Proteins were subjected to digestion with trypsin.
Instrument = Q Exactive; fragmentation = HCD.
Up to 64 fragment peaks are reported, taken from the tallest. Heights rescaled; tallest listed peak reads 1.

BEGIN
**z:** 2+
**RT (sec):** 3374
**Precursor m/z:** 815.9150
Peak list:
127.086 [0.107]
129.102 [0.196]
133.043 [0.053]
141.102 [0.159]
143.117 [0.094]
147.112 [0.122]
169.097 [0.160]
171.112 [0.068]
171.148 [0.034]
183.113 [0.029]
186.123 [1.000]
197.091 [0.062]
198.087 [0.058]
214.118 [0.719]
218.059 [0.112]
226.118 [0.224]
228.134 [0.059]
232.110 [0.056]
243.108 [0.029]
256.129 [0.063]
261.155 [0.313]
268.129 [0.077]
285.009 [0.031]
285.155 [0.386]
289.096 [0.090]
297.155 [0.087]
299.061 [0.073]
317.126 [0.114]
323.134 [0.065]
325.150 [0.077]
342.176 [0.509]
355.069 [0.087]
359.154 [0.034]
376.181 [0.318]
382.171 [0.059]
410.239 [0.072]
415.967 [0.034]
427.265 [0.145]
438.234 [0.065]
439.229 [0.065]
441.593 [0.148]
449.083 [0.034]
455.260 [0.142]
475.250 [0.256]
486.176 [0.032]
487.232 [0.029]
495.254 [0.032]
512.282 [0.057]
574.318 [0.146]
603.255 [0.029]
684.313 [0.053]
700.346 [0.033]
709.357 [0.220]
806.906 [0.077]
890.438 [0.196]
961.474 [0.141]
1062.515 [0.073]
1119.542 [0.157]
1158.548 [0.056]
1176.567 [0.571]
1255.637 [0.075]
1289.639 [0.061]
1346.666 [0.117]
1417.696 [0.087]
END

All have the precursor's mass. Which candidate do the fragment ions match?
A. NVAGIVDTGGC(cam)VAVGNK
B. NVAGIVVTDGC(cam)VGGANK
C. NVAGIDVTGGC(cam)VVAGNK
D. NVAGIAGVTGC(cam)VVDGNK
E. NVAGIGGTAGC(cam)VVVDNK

E, namely NVAGIGGTAGC(cam)VVVDNK. Matching the b and y ions to the spectrum gives 11 for A, 11 for B, 11 for C, 11 for D and 20 for E.

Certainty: 0.99
Peak labels: 147.11 y1 +K; 261.16 y2 +N; 376.18 y3 +D; 475.25 y4 +V; 574.32 y5 +V; 890.44 y8 +GC(cam)V; 961.47 y9 +A; 1062.52 y10 +T; 1119.54 y11 +G; 1176.57 y12 +G; 1289.64 y13 +I; 1346.67 y14 +G; 1417.70 y15 +A; 709.36 y15^2; 214.12 b2 +NV; 285.16 b3 +A; 342.18 b4 +G; 455.26 b5 +I; 512.28 b6 +G; 1255.64 b14; 129.10 y1-H2O; 359.15 y3-NH3; 1158.55 y12-H2O; 700.35 y15-H2O^2; 197.09 b2-NH3; 268.13 b3-NH3; 325.15 b4-NH3; 438.23 b5-NH3; 495.25 b6-NH3; 186.12 a2; 427.27 a5; 806.91 prec-H2O^2; 143.12 int VA-CO; 171.11 int VA; 218.06 int GC(cam); 228.13 int VAG; 289.10 int AGC(cam); 317.13 int GC(cam)V; 133.04 imm C(cam)